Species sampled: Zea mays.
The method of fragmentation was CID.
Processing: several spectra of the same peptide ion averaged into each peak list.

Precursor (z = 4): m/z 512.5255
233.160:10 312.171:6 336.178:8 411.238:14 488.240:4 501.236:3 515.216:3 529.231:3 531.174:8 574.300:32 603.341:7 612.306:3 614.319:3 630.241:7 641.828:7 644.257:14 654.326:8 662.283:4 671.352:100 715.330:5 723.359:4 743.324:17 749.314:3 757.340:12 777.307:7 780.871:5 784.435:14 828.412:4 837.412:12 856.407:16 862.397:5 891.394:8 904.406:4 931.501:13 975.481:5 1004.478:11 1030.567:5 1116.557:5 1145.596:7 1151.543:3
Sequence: LFILDYHDVFLPYVHR
Assignment confidence: 99%
Alternative assignments: none
Mods: none
Theoretical neutral mass: 2046.0727 Da
Residues whose order the peaks leave open: L1-I3, H15-R16
Peak identities:
233.160,a2
312.171,y2
336.178,y5 2+
411.238,y3
515.216,internal-YHDV
529.231,internal-LDYH
531.174,internal-DYHD
574.300,y4
641.828,y10 2+
654.326,y5-NH3
671.352,y5
723.359,y11 2+
780.871,y12 2+
784.435,y6
828.412,y13-H2O 2+
837.412,y13 2+
931.501,y7
1030.567,y8
1116.557,b9
1145.596,y9